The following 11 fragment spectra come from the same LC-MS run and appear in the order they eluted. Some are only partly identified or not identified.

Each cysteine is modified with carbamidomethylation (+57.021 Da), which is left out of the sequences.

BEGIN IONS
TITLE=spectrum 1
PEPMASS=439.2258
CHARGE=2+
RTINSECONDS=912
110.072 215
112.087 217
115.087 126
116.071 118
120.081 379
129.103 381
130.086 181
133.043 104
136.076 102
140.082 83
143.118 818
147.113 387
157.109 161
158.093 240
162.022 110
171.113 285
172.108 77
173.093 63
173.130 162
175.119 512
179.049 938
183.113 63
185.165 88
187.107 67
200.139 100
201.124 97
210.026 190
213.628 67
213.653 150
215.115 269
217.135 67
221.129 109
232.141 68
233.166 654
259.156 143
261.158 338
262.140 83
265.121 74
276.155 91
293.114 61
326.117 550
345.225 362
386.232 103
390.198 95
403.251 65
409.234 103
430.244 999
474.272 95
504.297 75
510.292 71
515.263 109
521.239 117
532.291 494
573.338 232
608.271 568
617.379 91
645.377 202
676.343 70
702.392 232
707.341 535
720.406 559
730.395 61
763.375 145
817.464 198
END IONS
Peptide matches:
1. GIVSMEGGK: 99%
Fragment ions: y(1)-18 129.103, y(1)-17 130.086, a(2) 143.118, y(1) 147.113, b(2) 171.113, y(2)-17 187.107, y(3) 261.158, y(4) 390.198, y(5) 521.239, y(6) 608.271, y(7) 707.341

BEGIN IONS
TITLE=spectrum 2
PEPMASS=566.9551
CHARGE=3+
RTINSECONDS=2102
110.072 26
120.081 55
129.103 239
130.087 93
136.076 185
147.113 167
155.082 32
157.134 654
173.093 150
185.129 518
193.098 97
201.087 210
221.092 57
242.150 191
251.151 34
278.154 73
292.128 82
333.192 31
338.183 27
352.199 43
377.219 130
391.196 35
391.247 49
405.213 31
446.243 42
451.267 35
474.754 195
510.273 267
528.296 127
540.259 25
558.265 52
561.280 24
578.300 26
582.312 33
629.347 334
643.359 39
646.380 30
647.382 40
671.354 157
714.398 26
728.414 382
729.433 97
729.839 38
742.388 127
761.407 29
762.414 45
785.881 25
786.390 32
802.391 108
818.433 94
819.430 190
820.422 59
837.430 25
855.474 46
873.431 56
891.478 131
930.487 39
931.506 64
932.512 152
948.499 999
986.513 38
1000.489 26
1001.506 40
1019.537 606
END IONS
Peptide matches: not identified

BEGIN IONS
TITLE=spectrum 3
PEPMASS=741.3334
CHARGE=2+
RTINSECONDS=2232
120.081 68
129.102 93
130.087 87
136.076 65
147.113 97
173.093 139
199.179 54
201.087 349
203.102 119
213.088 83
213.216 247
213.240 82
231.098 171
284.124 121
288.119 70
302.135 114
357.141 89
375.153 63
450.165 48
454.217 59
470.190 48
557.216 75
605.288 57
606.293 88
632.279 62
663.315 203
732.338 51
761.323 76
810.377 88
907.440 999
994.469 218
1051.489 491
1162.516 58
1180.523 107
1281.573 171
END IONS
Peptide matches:
1. AETEGSPFGGCLEK: 99%
Fragment ions: immonium F 120.081, y(1)-18 129.102, y(1)-17 130.087, y(1) 147.113, a(2) 173.093, b(2) 201.087, internal ET-28 203.102, internal ET-18 213.088, internal ET 231.098, b(3)-18 284.124, internal TEG 288.119, b(3) 302.135, internal TEGS 375.153, y(8)^2+ 454.217, b(5)-18 470.190, b(6)-18 557.216, y(5) 606.293, y(12)-18^2+ 632.279, y(6) 663.315, precursor-18^2+ 732.338, y(7) 810.377, y(8) 907.440, y(9) 994.469, y(10) 1051.489, y(11)-18 1162.516, y(11) 1180.523, y(12) 1281.573

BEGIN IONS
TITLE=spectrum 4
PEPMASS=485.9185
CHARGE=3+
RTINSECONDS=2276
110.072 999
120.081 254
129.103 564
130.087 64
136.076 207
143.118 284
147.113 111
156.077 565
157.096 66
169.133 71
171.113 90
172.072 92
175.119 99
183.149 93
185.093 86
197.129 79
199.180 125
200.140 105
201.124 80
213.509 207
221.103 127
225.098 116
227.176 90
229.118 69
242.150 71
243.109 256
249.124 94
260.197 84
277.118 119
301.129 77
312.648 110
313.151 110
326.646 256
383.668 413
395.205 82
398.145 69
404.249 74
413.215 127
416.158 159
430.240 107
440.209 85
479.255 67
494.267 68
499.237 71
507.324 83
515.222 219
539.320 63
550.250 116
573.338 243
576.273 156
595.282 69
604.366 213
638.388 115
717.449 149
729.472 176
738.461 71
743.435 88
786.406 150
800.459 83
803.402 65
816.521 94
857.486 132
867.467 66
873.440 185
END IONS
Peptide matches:
1. GIQAEPLFVGHCK: 90%
Fragment ions: immonium H 110.072, immonium F 120.081, y(1)-18 129.103, y(1)-17 130.087, a(2) 143.118, y(1) 147.113, b(2) 171.113, y(8)^2+ 479.255

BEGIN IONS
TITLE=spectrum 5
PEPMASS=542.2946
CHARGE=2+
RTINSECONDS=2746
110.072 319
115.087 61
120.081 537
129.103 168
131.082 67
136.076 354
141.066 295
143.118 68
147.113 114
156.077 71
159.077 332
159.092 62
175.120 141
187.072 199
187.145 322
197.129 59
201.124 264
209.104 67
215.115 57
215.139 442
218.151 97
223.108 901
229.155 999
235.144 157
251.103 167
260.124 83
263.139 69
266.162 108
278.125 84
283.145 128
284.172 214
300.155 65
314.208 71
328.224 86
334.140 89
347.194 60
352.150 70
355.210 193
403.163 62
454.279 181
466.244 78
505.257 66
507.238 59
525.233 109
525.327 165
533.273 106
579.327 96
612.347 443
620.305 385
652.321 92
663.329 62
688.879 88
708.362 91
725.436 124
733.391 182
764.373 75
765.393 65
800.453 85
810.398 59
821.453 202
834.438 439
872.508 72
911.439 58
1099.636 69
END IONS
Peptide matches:
1. VYLEYIQR: 90%
Fragment ions: immonium Y 136.076, y(1) 175.120, a(2) 235.144, b(2) 263.139, b(4) 505.257, y(4) 579.327, y(5) 708.362, y(6) 821.453
Probably co-isolated: SYTISWEAK/2 at m/z 542.77, with y(1) 147.113, y(2) 218.151, b(2) 251.103, y(3) 347.194, b(3) 352.150, y(4) 533.273, y(5) 620.305, y(6) 733.391, y(7) 834.438

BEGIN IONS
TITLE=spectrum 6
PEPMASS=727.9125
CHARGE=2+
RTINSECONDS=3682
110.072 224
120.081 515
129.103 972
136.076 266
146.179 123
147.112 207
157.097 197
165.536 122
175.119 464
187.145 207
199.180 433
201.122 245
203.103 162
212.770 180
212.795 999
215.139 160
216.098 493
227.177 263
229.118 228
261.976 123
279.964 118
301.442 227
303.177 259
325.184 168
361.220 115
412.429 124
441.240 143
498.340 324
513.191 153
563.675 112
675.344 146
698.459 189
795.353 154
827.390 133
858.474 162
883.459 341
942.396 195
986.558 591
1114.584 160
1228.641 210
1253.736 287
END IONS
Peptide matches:
1. ILNQGACSLPILR: 99%
Fragment ions: y(1) 175.119, a(2) 199.180, b(2) 227.177, y(4) 498.340, y(6) 698.459, y(7) 858.474, y(9) 986.558, y(10) 1114.584, y(11) 1228.641

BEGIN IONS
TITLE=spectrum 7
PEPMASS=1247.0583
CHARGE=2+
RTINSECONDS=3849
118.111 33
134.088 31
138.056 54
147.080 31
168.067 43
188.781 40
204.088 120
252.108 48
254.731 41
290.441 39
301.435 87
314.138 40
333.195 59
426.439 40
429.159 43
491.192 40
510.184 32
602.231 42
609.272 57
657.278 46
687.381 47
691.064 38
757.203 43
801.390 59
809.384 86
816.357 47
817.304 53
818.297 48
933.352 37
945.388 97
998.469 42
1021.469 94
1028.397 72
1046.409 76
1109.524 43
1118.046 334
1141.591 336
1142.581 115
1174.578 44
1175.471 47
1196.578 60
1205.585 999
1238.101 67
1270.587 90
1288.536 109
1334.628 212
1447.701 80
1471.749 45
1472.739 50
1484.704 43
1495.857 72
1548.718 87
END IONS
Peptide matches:
1. IDDPTDCQTLEPGLESIM(+15.99)AESR: 90%
Fragment ions: internal DPT 314.138, internal DDPT 429.159, y(5) 609.272, b(6) 657.278, y(7) 809.384, b(7) 817.304, b(9)-18 1028.397, b(9) 1046.409, y(11)-64 1141.591, y(11) 1205.585, b(11) 1288.536, y(12) 1334.628, y(13) 1447.701

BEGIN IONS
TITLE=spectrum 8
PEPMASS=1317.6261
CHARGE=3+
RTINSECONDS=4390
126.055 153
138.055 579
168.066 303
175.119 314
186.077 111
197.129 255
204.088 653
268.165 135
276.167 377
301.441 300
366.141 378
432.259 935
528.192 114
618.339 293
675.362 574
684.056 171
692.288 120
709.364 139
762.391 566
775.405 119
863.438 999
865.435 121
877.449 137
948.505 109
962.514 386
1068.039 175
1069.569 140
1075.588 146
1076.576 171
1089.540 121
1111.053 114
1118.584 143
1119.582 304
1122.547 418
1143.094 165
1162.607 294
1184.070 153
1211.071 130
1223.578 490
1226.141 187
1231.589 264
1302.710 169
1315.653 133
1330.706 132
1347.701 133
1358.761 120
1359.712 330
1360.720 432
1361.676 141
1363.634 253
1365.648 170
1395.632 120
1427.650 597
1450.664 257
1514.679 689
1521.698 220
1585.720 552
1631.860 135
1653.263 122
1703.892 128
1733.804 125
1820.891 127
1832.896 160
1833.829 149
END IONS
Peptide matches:
1. LTAPASLNAHVSPVCLAEASDNFASGM(+15.99)TCVTSGWGVTR: 90%
Fragment ions: y(1) 175.119, b(2)-18 197.129, b(3)-18 268.165, y(2) 276.167, y(4) 432.259, y(5) 618.339, y(6) 675.362, y(7) 762.391, y(8) 863.438, y(9) 962.514, b(11) 1075.588, y(10) 1122.547, b(12) 1162.607, y(11) 1223.578, b(14) 1358.761, y(13) 1427.650, y(14) 1514.679, y(15) 1585.720, b(16) 1631.860

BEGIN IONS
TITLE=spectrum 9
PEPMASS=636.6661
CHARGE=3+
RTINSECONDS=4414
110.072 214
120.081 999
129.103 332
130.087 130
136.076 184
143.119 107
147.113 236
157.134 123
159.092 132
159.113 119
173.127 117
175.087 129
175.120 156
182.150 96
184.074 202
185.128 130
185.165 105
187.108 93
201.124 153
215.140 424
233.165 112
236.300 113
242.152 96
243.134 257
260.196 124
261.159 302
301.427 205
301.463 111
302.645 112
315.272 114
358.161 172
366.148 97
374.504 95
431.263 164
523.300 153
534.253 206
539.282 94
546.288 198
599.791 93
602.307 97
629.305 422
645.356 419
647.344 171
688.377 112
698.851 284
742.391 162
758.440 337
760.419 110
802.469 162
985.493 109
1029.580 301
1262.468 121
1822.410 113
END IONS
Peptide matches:
1. VHATGYISSSFLVDGNLK: 90%
Fragment ions: immonium H 110.072, immonium F 120.081, y(1)-18 129.103, y(1)-17 130.087, immonium Y 136.076, y(1) 147.113, y(2) 260.196, y(4) 431.263, y(5) 546.288, b(6) 629.305, y(6) 645.356, b(7) 742.391, y(7) 758.440

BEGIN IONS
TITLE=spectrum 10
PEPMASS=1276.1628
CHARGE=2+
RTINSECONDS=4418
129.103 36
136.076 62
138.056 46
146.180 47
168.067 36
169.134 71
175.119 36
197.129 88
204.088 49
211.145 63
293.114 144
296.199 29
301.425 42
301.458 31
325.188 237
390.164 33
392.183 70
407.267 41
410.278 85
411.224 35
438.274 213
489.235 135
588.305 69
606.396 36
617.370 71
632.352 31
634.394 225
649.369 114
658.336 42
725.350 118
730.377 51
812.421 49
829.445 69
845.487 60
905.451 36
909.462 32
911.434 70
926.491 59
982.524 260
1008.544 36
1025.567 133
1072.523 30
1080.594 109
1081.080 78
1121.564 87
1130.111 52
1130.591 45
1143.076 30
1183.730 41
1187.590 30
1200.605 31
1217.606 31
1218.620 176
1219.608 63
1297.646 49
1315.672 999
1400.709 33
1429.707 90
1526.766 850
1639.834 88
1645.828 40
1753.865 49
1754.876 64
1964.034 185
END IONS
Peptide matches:
1. YEVPVPLNLPNPPPLWGEQTYK: 99%
Fragment ions: y(1)-18 129.103, immonium Y 136.076, internal VP-28 169.134, internal VP 197.129, internal PL 211.145, b(2) 293.114, internal VPV 296.199, internal PLN 325.188, b(3) 392.183, internal PVPL 407.267, y(3) 411.224, internal PLNL 438.274, b(4) 489.235, b(5) 588.305, internal PVPLNL 634.394, internal PLNLPN 649.369, y(11)^2+ 658.336, y(6) 725.350, y(7) 911.434, y(17)^2+ 982.524, b(9)-17 1008.544, b(9) 1025.567, y(9) 1121.564, y(20)^2+ 1130.111, y(10)-18 1200.605, y(10) 1218.620, y(11)-18 1297.646, y(11) 1315.672, y(12) 1429.707, y(13) 1526.766, y(14) 1639.834, y(17) 1964.034

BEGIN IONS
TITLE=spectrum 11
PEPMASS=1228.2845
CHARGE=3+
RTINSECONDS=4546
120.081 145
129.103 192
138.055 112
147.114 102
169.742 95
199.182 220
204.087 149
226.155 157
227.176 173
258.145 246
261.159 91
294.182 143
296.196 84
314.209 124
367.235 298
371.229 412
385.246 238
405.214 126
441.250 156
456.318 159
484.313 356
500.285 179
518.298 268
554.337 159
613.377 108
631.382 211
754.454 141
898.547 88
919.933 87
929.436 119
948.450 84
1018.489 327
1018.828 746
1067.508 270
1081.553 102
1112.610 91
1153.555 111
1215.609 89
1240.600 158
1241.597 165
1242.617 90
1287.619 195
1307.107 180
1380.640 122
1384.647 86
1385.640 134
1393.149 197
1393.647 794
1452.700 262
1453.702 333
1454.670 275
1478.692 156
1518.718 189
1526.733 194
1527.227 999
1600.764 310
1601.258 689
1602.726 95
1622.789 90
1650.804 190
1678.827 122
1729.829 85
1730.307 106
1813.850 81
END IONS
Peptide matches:
1. LISAVFPGIPDHLDAAVECPKPDCPNDTVIFFK: 90%
Fragment ions: immonium F 120.081, y(1)-18 129.103, y(1) 147.114, a(2) 199.182, b(2) 227.176, internal SAV 258.145, y(2) 294.182, b(3)-18 296.196, b(3) 314.209, b(4)-18 367.235, internal ISAV 371.229, b(4) 385.246, internal SAVF 405.214, y(3) 441.250, a(5) 456.318, b(5) 484.313, y(4) 554.337, b(6)-18 613.377, b(6) 631.382, y(6) 754.454, b(9) 898.547, y(10) 1240.600, y(10) 13C 1241.597, y(24)-17^2+ 1384.647, y(24)^2+ 1393.149, y(12) 1452.700, y(12) 13C 1453.702, y(27)^2+ 1526.733

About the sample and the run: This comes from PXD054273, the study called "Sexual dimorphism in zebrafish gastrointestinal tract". The analysed material came from Danio rerio. Conditions of this sample: material: gastrointestinal tract. Proteolysis was carried out with trypsin. Acquisition: HCD on Q Exactive HF.